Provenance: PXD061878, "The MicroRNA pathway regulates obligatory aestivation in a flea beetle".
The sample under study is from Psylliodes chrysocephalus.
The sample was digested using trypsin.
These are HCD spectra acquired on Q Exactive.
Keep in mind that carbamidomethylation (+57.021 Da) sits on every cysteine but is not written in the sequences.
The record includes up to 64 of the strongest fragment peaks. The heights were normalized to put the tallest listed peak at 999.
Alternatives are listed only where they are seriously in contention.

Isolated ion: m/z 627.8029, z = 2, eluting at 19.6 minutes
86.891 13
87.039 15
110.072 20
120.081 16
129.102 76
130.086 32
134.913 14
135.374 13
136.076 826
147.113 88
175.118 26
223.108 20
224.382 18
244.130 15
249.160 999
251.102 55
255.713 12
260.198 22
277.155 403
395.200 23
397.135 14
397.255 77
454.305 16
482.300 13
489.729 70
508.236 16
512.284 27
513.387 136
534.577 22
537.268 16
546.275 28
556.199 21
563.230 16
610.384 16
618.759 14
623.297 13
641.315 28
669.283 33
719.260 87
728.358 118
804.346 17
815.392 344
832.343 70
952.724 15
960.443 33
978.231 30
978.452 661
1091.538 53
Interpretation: YLYSSEDHIK
Posterior probability: 0.99
Modifications: none | Chemical formula: C57H83N13O19 | Precursor error: -1.3 ppm | Matched intensity: 84% | Bond coverage: 8 of 9 | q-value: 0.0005 | Protein: 26S proteasome non-ATPase regulatory subunit 2 (PSYICH_LOCUS4281, A0A9P0CR93) | Observed mass: 1253.591 Da | Residues whose order the peaks leave open: S5-E6
Peaks accounted for:
110.072  H immonium
129.102  y(1)-H2O
130.086  y(1)-NH3
136.076  Y immonium
147.113  y(1)
223.108  int YS-CO
249.160  a(2)
251.102  int YS
260.198  y(2)
277.155  b(2)
397.255  y(3)
489.729  y(8)++
512.284  y(4)
537.268  y(9)-H2O++
546.275  y(9)++
728.358  y(6)
815.392  y(7)
960.443  y(8)-H2O
978.452  y(8)
1091.538  y(9)